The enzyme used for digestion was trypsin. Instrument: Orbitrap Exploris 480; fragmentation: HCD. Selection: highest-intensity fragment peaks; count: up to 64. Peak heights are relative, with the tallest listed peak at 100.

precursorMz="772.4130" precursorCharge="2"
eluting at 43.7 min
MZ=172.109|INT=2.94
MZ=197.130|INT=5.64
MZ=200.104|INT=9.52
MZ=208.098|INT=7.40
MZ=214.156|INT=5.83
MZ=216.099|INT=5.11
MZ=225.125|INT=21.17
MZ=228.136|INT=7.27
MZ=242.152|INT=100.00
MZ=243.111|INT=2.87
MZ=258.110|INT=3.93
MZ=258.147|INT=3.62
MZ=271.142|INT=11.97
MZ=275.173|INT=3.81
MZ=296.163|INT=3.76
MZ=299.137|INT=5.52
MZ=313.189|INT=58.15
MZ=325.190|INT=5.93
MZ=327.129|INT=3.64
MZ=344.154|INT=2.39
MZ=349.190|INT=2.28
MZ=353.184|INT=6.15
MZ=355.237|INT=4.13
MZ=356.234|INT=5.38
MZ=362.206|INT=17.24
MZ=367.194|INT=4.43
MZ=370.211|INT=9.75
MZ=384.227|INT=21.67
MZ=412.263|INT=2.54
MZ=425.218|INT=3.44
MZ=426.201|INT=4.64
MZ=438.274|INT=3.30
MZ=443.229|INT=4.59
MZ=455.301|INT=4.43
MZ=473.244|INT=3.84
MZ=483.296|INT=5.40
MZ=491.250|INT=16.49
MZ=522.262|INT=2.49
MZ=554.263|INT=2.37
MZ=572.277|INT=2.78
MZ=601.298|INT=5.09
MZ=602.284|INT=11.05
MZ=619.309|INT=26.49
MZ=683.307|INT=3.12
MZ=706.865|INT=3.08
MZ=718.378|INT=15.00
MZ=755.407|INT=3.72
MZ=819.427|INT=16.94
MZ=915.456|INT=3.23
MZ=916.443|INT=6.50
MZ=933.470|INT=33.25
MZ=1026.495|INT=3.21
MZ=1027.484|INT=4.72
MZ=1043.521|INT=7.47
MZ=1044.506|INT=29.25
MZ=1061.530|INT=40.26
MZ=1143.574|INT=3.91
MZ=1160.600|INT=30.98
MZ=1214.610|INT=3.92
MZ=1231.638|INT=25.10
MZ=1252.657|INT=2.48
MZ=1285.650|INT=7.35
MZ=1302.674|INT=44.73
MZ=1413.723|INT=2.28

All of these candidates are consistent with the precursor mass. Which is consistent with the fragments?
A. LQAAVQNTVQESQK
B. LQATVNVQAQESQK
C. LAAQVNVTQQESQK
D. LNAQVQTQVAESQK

(A)

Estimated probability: 99%
Fragment assignments: y2 at 275.173, y3 at 362.206, y4 at 491.250, y5 at 619.309, y6 at 718.378, y7 at 819.427, y8 at 933.470, y9 at 1061.530, y10 at 1160.600, y11 at 1231.638, y12 at 1302.674, b2 at 242.152, b3 at 313.189, b4 at 384.227, b5 at 483.296, y2-NH3 at 258.147, y5-H2O at 601.298, y5-NH3 at 602.284, y8-H2O at 915.456, y8-NH3 at 916.443, y9-H2O at 1043.521, y9-NH3 at 1044.506, y9-H2O++ at 522.262, y10-NH3 at 1143.574, y11-NH3 at 1214.610, y12-NH3 at 1285.650, y13-H2O++ at 706.865, b2-NH3 at 225.125, b3-NH3 at 296.163, a2 at 214.156, a4 at 356.234, a5 at 455.301, internal QA-CO at 172.109, internal QA at 200.104, internal NT at 216.099, internal VQ at 228.136, internal QN at 243.111, internal QE at 258.110, internal QAA at 271.142, internal QAAV at 370.211, internal VQNT at 443.229